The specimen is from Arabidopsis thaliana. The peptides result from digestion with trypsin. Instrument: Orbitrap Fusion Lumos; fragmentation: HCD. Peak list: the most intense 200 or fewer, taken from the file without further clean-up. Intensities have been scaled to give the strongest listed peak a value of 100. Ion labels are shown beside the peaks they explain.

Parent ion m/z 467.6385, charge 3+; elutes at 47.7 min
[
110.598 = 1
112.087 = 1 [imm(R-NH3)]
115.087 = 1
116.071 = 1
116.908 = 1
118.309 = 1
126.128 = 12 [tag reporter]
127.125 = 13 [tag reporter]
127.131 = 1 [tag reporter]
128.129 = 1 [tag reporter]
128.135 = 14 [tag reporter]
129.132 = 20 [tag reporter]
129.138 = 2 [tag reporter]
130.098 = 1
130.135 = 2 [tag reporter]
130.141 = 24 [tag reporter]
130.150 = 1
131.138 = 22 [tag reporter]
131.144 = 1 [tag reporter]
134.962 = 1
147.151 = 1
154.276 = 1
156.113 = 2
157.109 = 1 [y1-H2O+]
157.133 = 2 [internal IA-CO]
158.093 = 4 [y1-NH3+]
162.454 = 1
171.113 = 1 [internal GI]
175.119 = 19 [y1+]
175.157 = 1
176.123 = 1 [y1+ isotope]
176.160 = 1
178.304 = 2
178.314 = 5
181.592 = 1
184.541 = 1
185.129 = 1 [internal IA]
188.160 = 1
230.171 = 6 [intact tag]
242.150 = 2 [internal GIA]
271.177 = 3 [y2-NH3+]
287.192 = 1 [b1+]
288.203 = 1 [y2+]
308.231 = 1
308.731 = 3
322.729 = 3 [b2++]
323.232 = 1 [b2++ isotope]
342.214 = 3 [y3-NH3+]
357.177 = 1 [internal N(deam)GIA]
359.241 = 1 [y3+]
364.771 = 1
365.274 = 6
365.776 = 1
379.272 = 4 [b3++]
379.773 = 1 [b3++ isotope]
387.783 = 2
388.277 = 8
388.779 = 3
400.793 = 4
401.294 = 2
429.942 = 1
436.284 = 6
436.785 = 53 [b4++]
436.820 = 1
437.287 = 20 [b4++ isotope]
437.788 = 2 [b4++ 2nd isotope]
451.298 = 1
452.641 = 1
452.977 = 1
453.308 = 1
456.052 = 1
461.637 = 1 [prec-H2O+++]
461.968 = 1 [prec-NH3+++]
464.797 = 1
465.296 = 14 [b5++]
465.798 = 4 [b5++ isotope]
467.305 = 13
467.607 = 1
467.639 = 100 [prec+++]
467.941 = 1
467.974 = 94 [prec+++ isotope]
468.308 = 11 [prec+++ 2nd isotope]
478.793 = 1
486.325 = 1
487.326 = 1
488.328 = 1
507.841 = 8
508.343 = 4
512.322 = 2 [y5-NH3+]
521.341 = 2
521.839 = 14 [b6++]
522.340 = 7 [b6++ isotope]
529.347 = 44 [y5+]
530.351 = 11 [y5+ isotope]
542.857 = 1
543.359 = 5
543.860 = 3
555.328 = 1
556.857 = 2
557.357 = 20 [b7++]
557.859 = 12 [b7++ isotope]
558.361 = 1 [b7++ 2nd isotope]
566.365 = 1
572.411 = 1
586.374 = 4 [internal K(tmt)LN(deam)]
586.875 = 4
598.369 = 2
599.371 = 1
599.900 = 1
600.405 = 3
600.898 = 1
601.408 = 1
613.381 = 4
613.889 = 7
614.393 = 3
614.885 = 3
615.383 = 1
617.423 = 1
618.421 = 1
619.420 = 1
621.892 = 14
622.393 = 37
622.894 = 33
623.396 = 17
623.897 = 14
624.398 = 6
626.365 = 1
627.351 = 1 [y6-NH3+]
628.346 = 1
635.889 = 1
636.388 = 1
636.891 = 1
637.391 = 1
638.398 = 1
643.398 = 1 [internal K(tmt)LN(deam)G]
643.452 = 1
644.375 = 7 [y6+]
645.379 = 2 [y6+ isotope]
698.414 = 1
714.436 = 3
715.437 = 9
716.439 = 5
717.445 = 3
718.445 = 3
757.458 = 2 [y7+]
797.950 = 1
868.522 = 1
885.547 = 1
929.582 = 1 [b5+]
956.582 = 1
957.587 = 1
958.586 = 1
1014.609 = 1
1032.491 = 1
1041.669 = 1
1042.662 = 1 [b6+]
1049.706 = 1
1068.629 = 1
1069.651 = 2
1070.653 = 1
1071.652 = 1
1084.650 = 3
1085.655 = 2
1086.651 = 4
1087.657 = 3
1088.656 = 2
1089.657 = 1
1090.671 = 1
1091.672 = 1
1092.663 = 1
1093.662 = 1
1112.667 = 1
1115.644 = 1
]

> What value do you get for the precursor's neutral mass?
1399.894 Da, the result of (m/z minus 1.00728) times 3.

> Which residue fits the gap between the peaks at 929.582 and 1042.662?
They sit 113.080 apart, and that matches leucine or isoleucine (L/I) (residue mass 113.084).

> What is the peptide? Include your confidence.
(tmt)-GK(tmt)LN(deam)GIALR
Posterior probability: 99%
Other contenders: nothing close

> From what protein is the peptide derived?
Glyceraldehyde-3-phosphate dehydrogenase GAPA1, chloroplastic (GAPA1, P25856), residues 286 to 294; it is shared, with other genes numbering 7.